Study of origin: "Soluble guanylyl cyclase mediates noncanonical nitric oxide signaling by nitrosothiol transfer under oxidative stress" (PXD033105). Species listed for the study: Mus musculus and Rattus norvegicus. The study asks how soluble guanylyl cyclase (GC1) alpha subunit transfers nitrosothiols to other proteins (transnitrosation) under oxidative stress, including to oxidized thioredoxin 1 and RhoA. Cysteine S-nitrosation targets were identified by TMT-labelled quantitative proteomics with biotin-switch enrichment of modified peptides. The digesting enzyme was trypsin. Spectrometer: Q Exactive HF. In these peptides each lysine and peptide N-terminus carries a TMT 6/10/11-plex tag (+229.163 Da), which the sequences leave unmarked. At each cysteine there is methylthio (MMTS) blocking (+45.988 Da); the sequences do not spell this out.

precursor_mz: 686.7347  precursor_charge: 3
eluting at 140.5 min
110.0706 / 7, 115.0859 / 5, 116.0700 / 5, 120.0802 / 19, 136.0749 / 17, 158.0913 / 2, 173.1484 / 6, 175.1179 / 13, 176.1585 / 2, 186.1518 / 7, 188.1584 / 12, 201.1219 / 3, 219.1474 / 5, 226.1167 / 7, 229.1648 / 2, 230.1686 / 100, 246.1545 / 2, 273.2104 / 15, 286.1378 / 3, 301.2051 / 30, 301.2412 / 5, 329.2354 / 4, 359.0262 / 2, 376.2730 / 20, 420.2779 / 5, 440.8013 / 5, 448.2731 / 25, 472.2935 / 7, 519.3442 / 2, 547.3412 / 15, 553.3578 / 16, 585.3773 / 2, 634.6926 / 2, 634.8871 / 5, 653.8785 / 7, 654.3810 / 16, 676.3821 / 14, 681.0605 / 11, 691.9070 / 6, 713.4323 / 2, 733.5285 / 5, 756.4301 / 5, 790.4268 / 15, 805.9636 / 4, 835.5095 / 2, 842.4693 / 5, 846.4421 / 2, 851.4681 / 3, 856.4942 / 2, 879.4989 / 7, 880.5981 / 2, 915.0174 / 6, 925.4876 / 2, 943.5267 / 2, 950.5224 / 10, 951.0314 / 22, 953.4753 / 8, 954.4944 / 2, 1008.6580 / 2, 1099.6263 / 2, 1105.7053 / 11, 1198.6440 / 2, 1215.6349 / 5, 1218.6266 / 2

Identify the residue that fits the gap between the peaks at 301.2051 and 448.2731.
Gap 147.0680: phenylalanine (F), residue mass 147.0684.

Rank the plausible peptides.
  AFVENYPQFKK, 99%

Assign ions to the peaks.
y1 at 376.27 | y2 at 733.53 | y3 at 880.60 | y3^2 at 440.80 | y4 at 1008.66 | y5 at 1105.71 | y5^2 at 553.36 | y6^2 at 634.89 | y7^2 at 691.91 | y8^2 at 756.43 | y9^2 at 805.96 | y10^2 at 879.50 | b1 at 301.21 | b2 at 448.27 | b3 at 547.34 | b4 at 676.38 | b5 at 790.43 | a1 at 273.21 | a2 at 420.28 | a3 at 519.34 | precursor-17^3 at 681.06 | int PQ at 226.12 | Imm-F at 120.08 | Imm-Y at 136.07 | intact tag at 230.17

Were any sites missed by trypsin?
It contains 1, located after K10.

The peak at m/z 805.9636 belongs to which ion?
For m/z 805.9636, the assignment is y9^2: the last 9 residues (VENYPQFKK), charge 2+.